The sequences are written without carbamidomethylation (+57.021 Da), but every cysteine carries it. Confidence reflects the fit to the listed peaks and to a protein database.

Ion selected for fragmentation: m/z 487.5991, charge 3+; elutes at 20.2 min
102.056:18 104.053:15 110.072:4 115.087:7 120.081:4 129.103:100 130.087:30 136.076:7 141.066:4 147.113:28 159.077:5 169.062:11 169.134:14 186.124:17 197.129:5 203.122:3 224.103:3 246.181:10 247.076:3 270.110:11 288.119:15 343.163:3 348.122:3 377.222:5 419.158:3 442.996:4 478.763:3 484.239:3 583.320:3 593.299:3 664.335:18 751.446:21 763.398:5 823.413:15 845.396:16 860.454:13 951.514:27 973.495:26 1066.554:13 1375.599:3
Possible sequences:
1. EGTGKKPVATDMVK | 99%
Chemical formula: C62H109N17O21S
Calculated mass: 1459.7705 Da
Mass error: +3.4 ppm
Matched intensity: 70%
Measured neutral mass: 1459.775 Da
Order not fixed by the main ion series: E1-T3, G4-K6, T10-D11
Peak identities: [(147.11, "y1"), (246.18, "y2"), (377.22, "y3"), (593.30, "y5"), (664.34, "y6"), (763.40, "y7"), (860.45, "y8"), (288.12, "b3"), (129.10, "y1-H2O"), (130.09, "y1-NH3"), (169.06, "b2-H2O"), (270.11, "b3-H2O"), (583.32, "b6-H2O"), (1066.55, "b11-H2O"), (102.06, "a1"), (159.08, "a2"), (169.13, "internal PV-CO"), (186.12, "internal GK"), (197.13, "internal PV"), (247.08, "internal DM"), (348.12, "internal TDM"), (419.16, "internal ATDM"), (484.24, "internal PVATD"), (104.05, "M immonium")]

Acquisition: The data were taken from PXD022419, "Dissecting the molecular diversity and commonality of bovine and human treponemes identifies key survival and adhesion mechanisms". The sample: material: cell pellet. The protease used was trypsin. The mass spectrometer was Q Exactive.